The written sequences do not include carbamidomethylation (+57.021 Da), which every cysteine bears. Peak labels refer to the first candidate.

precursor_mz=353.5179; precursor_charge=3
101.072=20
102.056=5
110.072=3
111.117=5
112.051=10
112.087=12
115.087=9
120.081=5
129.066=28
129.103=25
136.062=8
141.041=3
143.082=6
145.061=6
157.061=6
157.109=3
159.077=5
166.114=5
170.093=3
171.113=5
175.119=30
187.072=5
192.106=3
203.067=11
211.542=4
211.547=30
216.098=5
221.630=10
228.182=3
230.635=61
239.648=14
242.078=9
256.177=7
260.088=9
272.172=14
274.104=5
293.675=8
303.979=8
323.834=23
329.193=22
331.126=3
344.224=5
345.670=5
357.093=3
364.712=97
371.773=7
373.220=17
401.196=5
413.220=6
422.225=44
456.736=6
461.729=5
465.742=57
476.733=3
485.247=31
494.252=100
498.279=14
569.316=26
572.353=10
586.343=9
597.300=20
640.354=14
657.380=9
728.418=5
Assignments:
y1 175.119
y2 272.172
y5 586.343
y5²⁺ 293.675
y6 657.380
y6²⁺ 329.193
y7 728.418
y7²⁺ 364.712
y8²⁺ 422.225
y9²⁺ 465.742
y10²⁺ 494.252
b2 129.066
b3 216.098
b4 331.126
y1-H2O 157.109
y4-NH3 498.279
y5-NH3 569.316
y6-NH3 640.354
y8-H2O²⁺ 413.220
y9-H2O²⁺ 456.736
y10-H2O²⁺ 485.247
a2 101.072
int AA-CO 115.087
int AA 143.082
int GS 145.061
int AS 159.077
int DA 187.072
int SD 203.067
int GSD-H2O 242.078
int GSD 260.088
int SDA 274.104
R-NH3 immonium 112.087
Candidates:
- AGSDAAASRPR, 0.99
Modified residues: none
Molecular formula: C41H71N17O16
Monoisotopic mass: 1057.5265 Da
Bond coverage: 8 of 10
Residues whose order the peaks leave open: A7-R9

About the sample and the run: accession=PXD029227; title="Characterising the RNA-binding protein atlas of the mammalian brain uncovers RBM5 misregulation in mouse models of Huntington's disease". The sample was obtained from Mus musculus. Sample conditions: material: brain hemisphere dissociated cells; genotype: wild type (R6/2 littermate); treatment: UV cross-linked (254 nm); extract: oligo(dT) pull-down of RNA-bound peptides; method: Q Exactive HF, C18 nanoLC, DDA. Enzymatic digestion was performed using trypsin. These are HCD spectra.